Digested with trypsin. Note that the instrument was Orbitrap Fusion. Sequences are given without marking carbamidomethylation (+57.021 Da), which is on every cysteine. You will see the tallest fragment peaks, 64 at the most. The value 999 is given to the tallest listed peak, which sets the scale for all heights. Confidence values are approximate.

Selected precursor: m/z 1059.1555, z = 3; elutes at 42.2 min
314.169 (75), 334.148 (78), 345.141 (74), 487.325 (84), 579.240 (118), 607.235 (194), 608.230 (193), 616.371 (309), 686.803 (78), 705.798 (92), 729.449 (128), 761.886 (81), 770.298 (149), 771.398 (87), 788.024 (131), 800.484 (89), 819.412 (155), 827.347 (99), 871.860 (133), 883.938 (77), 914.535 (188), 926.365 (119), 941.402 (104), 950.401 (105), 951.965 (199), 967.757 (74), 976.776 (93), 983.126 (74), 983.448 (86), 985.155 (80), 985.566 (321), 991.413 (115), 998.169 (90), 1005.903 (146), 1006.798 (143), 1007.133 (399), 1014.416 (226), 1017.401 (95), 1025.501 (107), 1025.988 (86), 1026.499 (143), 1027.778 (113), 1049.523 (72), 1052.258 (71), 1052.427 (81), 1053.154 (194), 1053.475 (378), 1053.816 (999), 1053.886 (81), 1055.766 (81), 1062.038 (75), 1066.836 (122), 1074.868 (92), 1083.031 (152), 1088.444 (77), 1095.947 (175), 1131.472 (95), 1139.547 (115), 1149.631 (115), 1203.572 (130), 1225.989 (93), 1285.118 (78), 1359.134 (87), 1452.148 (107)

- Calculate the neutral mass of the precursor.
  Evaluating 3 × (m/z − 1.00728) gives 3174.445 Da.

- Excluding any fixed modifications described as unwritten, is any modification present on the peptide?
  No, none to report.

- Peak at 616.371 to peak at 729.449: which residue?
  For a gap of 113.078, the match is leucine or isoleucine (L/I), with residue mass 113.084.

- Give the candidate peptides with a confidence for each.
  SAADDFYQDIFHENSGTEYANAIELVQK [99%]

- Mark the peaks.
  487.33 = y4, 616.37 = y5, 729.45 = y6, 800.48 = y7, 914.54 = y8, 985.57 = y9, 761.89 = y14(2+), 951.97 = y17(2+), 1025.50 = y18(2+), 1139.55 = y20(2+), 1203.57 = y21(2+), 1285.12 = y22(2+), 345.14 = b4, 607.24 = b6, 770.30 = b7, 705.80 = b12(2+), 827.35 = b14(2+), 1014.42 = b18(2+), 1095.95 = b19(2+), 1131.47 = b20(2+), 1005.90 = b18-17(2+), 579.24 = a6, 1053.15 = precursor-18(3+), 1053.48 = precursor-17(3+), 314.17 = internal AIE, 1053.82 = precursor-17(3+) 13C

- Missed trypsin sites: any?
  No site was missed.